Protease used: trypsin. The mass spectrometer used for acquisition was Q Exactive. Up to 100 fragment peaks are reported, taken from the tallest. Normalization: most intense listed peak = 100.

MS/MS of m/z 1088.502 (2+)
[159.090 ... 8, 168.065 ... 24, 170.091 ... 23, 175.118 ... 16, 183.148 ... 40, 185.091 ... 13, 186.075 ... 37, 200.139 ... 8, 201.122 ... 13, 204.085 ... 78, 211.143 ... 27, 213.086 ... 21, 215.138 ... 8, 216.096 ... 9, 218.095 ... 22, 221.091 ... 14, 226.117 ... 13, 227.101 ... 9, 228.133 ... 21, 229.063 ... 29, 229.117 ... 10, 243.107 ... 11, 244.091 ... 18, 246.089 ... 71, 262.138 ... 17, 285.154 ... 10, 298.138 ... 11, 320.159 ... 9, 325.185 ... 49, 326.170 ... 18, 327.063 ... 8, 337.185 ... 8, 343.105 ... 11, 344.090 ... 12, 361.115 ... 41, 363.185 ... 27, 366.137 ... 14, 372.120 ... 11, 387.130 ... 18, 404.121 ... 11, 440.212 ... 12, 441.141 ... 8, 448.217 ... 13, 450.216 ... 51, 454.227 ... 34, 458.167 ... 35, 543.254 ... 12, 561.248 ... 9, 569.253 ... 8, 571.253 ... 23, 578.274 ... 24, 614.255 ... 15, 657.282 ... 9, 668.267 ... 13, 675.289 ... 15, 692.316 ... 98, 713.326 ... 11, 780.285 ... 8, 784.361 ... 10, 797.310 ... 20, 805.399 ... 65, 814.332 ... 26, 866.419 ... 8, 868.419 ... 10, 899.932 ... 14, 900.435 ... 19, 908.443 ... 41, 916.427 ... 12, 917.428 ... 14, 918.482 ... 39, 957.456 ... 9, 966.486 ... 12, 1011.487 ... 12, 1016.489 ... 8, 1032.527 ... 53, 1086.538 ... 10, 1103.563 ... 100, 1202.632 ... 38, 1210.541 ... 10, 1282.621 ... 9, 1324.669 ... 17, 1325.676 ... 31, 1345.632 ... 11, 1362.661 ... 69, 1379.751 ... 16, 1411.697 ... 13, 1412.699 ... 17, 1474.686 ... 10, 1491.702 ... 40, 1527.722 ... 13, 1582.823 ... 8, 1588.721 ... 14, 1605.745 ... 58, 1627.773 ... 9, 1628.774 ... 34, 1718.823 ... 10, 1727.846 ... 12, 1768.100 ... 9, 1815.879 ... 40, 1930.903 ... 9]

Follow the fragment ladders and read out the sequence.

Precursor record: m/z 1088.502 | charge 2+ | neutral mass 2174.989 Da.

With water plus a proton (19.018) as the starting point, the y ladder from the C-terminus reads:
y2 262.138: +243.120 = a gap that fits D + K, or G + W, or R + S (order open)
y3 363.185: +101.047 = T
y4 450.216: +87.031 = S
y5 578.274: +128.058 = Q
y6 692.316: +114.042 = N
y7 805.399: +113.083 = L/I
y8 918.482: +113.083 = L/I
y9 1032.527: +114.045 = N
y10 1103.563: +71.036 = A
y11 1202.632: +99.069 = V
y12 1362.661: +160.029 = C(+57.02)
y13 1491.702: +129.041 = E
y14 1605.745: +114.043 = N
y15 1718.823: +113.078 = L/I
y16 1815.879: +97.056 = P
y17 1930.903: +115.024 = D
Mass difference, last y ion to MH+: 245.09 = a gap that fits M + N (order open)

b series | from N-terminus | start H+ (1.007):
b2 246.089: +245.082 = a gap that fits M + N (order open)
b3 361.115: +115.026 = D
b4 458.167: +97.052 = P
b5 571.253: +113.086 = L/I
b7 814.332: +243.079 = a gap that fits D + Q, or E + N (order open)

Sequence with mass gaps: {245.082}DPLNEC[Carbamidomethyl]VANLLNQST{243.120}. L stands for leucine or isoleucine, which have the same mass.

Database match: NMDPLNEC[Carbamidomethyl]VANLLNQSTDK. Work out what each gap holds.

- NM: calculated 245.083, observed 245.082
- DK: calculated 243.122, observed 243.120
The peptide's calculated mass is 2174.994 Da.

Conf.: very high, 99%
Ions assigned:
- y2, 262.138
- y3, 363.185
- y4, 450.216
- y5, 578.274
- y6, 692.316
- y7, 805.399
- y8, 918.482
- y9, 1032.527
- y10, 1103.563
- y11, 1202.632
- y12, 1362.661
- y13, 1491.702
- y14, 1605.745
- y15, 1718.823
- y16, 1815.879
- y16++, 908.443
- y17, 1930.903
- b2, 246.089
- b3, 361.115
- b4, 458.167
- b5, 571.253
- b7, 814.332
- y5-NH3, 561.248
- y6-NH3, 675.289
- y10-NH3, 1086.538
- y12-NH3, 1345.632
- y13-NH3, 1474.686
- y14-NH3, 1588.721
- y16-NH3++, 899.932
- b2-NH3, 229.063
- b3-H2O, 343.105
- b3-NH3, 344.090
- b4-NH3, 441.141
- b6-NH3, 668.267
- b7-NH3, 797.310
- a2, 218.095
- a5, 543.254
- internal-PL-CO, 183.148
- internal-DP-CO, 185.091
- internal-LN-CO, 200.139
- internal-PL, 211.143
- internal-DP, 213.086
- internal-QS, 216.096
- internal-LN, 228.133
- internal-NQ, 243.107
- internal-NE, 244.091
- internal-VAN, 285.154
- internal-PLN, 325.185
- internal-DPL, 326.170
- internal-NEC[Carbamidomethyl], 404.121
- internal-DPLN, 440.212
- internal-PLNE, 454.227
- internal-PLNEC[Carbamidomethyl], 614.255
- internal-PLNEC[Carbamidomethyl]V, 713.326
- y16-NH3++ iso1, 900.435